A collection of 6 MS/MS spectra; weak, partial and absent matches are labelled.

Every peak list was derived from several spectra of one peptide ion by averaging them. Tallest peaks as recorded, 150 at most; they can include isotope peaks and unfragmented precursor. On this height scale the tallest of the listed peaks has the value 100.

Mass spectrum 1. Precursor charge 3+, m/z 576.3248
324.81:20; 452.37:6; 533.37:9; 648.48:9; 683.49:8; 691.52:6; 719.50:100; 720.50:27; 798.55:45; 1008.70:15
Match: SHAALAPAPLAPTPGLSR
Certainty: tentative
Fragment annotation: {"324.81": "b7++", "452.37": "a5+", "533.37": "b6-H2O+", "648.48": "b7+ or b14++", "691.52": "a8+", "719.50": "b8+", "720.50": "b8+ M+1", "798.55": "y8+", "1008.70": "y10+"}

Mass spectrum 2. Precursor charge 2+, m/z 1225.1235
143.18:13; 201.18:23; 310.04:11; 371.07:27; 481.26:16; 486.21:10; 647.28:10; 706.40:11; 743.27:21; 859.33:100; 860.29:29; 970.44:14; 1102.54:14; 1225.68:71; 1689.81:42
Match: SLGLQFNPYVTQIEPHDYISK
Certainty: fairly confident
Fragment annotation: {"201.18": "b2+", "371.07": "b4+", "481.26": "b5-H2O+", "706.40": "y12-H2O++", "743.27": "b7-NH3+", "859.33": "y7+", "860.29": "y7+ M+1", "970.44": "y8-H2O+ or b17++", "1102.54": "b10-NH3+", "1689.81": "y14+"}

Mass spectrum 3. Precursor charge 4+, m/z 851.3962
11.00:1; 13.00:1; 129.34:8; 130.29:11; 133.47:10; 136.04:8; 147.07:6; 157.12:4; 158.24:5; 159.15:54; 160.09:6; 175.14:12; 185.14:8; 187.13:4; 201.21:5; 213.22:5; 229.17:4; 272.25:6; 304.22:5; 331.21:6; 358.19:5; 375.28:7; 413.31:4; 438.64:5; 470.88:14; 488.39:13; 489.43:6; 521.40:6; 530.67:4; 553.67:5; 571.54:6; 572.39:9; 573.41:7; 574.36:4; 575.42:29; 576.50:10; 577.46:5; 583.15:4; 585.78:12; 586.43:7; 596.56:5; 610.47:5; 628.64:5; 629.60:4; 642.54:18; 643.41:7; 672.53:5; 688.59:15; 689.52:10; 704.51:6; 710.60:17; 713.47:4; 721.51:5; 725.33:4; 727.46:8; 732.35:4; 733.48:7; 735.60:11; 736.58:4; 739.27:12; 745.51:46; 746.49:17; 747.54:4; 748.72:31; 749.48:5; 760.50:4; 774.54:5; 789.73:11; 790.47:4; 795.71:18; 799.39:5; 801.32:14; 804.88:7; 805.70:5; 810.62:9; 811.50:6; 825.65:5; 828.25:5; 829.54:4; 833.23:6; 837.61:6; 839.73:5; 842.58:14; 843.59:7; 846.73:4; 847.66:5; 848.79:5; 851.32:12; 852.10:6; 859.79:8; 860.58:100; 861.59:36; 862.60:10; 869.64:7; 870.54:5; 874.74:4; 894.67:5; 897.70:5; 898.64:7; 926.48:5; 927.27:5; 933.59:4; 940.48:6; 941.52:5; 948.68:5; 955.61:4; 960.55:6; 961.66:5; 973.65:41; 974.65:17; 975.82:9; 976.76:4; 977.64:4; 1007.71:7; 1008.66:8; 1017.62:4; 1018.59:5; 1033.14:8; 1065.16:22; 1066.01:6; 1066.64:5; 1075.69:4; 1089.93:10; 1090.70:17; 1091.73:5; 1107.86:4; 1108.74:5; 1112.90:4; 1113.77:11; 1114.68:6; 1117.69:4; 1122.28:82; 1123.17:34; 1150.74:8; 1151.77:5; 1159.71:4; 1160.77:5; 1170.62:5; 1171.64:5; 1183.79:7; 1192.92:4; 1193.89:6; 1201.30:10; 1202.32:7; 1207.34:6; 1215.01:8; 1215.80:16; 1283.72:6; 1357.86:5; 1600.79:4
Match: SSRPLM[+15.9949]HDTEIWMHGGYNN[+0.9840]WIDGLSIAER
Certainty: tentative
Other possibilities: SSRPLM[+15.9949]HDTEIWMHGGYN[+0.9840]NWIDGLSIAER [tentative]
Fragment annotation, assuming the first: {"136.04": "immonium Y", "159.15": "immonium W", "175.14": "b2+ or y1+", "304.22": "y2+", "331.21": "b3+", "375.28": "y3+", "470.88": "b8++", "488.39": "y4+", "575.42": "y5+", "576.50": "y5+ M+1", "585.78": "b10++", "642.54": "b11++", "688.59": "y6+", "710.60": "b18+++", "727.46": "y7-H2O+", "735.60": "b12++", "745.51": "y7+", "746.49": "y7+ M+1", "748.72": "b19+++", "801.32": "b13++", "842.58": "y8-H2O+", "860.58": "y8+", "861.59": "y8+ M+1", "869.64": "b14++", "926.48": "b16++", "940.48": "b8+", "955.61": "y9-H2O+", "973.65": "y9+", "974.65": "y9+ M+1", "1065.16": "b18++", "1113.77": "b19-H2O++", "1122.28": "b19++", "1159.71": "y10+", "1170.62": "b10+", "1215.80": "b20++", "1283.72": "b11+", "1600.79": "b13+"}

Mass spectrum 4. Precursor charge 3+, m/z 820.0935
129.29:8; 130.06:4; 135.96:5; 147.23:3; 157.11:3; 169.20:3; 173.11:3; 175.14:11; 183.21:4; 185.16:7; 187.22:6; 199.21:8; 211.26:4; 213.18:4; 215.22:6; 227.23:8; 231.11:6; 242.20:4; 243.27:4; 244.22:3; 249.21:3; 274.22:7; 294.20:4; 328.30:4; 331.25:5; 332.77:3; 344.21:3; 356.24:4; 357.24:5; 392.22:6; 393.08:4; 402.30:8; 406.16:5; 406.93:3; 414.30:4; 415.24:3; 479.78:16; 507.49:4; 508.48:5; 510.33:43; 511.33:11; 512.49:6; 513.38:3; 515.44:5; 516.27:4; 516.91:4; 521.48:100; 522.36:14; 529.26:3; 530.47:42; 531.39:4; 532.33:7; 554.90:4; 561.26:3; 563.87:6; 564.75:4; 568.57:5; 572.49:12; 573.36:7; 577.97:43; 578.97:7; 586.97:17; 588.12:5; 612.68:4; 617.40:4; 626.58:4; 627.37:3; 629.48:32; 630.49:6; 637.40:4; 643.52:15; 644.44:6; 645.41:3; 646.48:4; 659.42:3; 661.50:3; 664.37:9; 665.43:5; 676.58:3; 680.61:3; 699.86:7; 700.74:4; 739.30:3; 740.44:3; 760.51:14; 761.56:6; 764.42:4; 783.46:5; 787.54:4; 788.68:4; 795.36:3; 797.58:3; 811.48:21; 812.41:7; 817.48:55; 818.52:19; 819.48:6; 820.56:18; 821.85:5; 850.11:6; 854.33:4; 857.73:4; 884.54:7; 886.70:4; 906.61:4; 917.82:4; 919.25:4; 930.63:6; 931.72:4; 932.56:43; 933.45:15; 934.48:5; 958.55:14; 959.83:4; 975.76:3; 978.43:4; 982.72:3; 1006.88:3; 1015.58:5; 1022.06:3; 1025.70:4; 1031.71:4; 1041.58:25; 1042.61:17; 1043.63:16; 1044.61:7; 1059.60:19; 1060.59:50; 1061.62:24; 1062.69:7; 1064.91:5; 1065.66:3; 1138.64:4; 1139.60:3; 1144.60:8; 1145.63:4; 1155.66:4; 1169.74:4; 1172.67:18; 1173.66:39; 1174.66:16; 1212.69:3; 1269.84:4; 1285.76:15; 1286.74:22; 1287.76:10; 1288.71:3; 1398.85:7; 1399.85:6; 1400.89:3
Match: RHTDPGFFTILLQDGMGGLQVR
Certainty: confident
Taxon: Zea mays
Fragment annotation: {"175.14": "y1+", "274.22": "y2+", "294.20": "b2+", "402.30": "y3+", "479.78": "b8++", "510.33": "b4+", "511.33": "b4+ M+1", "515.44": "y4+", "530.47": "b9++", "572.49": "y5+", "586.97": "b10++", "629.48": "y6+", "630.49": "y6+ M+1", "643.52": "b11++", "664.37": "b6+", "665.43": "b6+ M+1", "760.51": "y7+", "761.56": "y7+ M+1", "811.48": "b7+", "812.41": "b7+ M+1", "817.48": "y8+", "818.52": "y8+ M+1", "932.56": "y9+", "933.45": "y9+ M+1", "958.55": "b8+", "1041.58": "b9-H2O+", "1059.60": "b9+", "1060.59": "y10+", "1061.62": "y10+ M+1", "1172.67": "b10+", "1173.66": "y11+", "1174.66": "y11+ M+1", "1285.76": "b11+", "1286.74": "y12+", "1287.76": "y12+ M+1", "1398.85": "b12+"}

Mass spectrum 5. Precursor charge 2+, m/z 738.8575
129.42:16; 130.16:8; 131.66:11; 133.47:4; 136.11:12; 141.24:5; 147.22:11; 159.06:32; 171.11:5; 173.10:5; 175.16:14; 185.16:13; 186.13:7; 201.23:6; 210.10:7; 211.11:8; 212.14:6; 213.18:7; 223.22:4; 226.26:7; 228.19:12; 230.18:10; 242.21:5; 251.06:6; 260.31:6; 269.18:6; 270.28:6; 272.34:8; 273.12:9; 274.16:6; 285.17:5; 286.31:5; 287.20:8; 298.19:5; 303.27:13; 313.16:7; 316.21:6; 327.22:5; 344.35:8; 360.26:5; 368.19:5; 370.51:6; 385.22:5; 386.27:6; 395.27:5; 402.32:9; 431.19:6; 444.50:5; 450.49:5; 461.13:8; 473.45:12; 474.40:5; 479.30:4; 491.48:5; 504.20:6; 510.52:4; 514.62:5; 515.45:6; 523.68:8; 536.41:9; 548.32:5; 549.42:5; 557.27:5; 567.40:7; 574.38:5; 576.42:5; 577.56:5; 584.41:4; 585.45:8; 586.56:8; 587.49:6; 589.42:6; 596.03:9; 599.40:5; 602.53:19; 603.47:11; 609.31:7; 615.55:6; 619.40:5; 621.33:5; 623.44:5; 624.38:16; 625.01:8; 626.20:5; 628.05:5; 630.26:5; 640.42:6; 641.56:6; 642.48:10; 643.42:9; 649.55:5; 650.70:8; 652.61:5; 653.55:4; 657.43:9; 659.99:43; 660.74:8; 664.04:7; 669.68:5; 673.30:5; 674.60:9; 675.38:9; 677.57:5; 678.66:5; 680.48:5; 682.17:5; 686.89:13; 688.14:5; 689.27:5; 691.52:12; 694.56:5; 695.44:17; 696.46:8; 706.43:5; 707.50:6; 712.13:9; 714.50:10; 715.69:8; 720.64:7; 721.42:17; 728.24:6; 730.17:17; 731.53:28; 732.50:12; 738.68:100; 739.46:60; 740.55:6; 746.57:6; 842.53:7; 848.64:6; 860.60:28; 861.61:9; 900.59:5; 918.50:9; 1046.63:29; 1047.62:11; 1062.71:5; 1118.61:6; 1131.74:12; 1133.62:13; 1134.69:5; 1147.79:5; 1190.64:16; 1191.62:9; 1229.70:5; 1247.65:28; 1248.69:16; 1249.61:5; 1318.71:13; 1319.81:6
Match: SAAGGSWEEEAVRK
Certainty: confident
Fragment annotation: {"130.16": "y1-NH3+", "147.22": "y1+", "230.18": "b3+", "269.18": "b4-H2O+", "287.20": "b4+", "303.27": "y2+", "316.21": "a5+", "402.32": "y3+", "431.19": "b6+", "473.45": "y4+", "474.40": "y4+ M+1", "584.41": "y5-H2O+", "602.53": "y5+", "624.38": "y11++", "659.99": "y12++", "695.44": "y13++", "730.17": "precursor-H2O++", "731.53": "y6+", "732.50": "y6+ M+1", "842.53": "y7-H2O+", "860.60": "y7+", "861.61": "y7+ M+1", "1046.63": "y8+", "1047.62": "y8+ M+1", "1133.62": "y9+", "1134.69": "y9+ M+1", "1190.64": "y10+", "1191.62": "y10+ M+1", "1229.70": "y11-H2O+", "1247.65": "y11+", "1248.69": "y11+ M+1", "1318.71": "y12+", "1319.81": "y12+ M+1"}

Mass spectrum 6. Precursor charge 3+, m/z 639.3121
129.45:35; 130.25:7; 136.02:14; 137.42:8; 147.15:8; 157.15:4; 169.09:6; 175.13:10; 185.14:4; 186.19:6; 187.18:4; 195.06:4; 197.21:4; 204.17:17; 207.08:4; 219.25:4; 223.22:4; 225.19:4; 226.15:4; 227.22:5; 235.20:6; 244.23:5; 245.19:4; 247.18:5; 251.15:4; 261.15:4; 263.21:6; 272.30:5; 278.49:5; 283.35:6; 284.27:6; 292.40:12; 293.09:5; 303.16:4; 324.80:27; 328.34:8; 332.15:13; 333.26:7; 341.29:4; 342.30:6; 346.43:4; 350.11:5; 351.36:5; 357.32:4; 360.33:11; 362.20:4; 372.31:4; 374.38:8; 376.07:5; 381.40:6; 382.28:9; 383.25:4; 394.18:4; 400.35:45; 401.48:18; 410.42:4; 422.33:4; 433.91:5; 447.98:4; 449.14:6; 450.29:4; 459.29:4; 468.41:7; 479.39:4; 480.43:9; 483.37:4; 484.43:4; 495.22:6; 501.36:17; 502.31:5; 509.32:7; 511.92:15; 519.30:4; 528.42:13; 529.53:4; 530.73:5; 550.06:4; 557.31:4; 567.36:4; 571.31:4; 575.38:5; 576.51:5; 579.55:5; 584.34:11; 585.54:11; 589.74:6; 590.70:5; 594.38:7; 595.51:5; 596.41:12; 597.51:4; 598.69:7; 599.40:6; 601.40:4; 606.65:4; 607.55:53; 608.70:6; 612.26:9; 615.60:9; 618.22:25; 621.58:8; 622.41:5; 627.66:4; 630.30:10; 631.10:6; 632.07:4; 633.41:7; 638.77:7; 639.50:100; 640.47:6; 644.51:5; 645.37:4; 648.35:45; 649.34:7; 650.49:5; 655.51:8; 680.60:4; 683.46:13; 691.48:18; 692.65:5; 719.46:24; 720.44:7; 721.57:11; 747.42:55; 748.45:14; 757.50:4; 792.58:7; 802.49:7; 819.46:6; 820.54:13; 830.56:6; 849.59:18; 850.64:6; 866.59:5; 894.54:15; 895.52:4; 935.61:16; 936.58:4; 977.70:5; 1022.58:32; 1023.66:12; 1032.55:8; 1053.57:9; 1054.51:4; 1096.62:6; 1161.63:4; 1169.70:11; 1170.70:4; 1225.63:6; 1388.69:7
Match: SRQEM[+15.9949]VFSDEYKPVGK
Certainty: confident
Taxon: Zea mays
Fragment annotation: {"136.02": "immonium Y", "147.15": "y1+", "186.19": "y2-H2O+", "204.17": "y2+", "226.15": "b2-H2O+", "227.22": "b2-NH3+", "244.23": "b2+", "251.15": "b4++", "303.16": "y3+", "324.80": "b5++", "346.43": "y6++", "372.31": "b3+", "374.38": "b6++", "382.28": "y4-H2O+", "400.35": "y4+", "447.98": "b7++", "459.29": "y8-H2O++", "468.41": "y8++", "483.37": "b4-H2O+", "501.36": "b4+", "502.31": "b4+ M+1", "511.92": "y9++", "528.42": "y5+", "529.53": "y5+ M+1", "630.30": "b5-H2O+", "633.41": "precursor-H2O+++", "648.35": "b5+", "649.34": "b5+ M+1", "691.48": "y6+", "692.65": "y6+ M+1", "719.46": "a6+", "747.42": "b6+", "748.45": "b6+ M+1", "802.49": "y7-H2O+", "820.54": "y7+", "894.54": "b7+", "895.52": "b7+ M+1", "935.61": "y8+", "936.58": "y8+ M+1", "1022.58": "y9+", "1023.66": "y9+ M+1", "1096.62": "b9+", "1169.70": "y10+", "1170.70": "y10+ M+1", "1225.63": "b10+", "1388.69": "b11+"}

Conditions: Organism(s): Zea mays. The data were collected using HCD fragmentation. Fragment masses are of low resolution, good to about 0.5 m/z.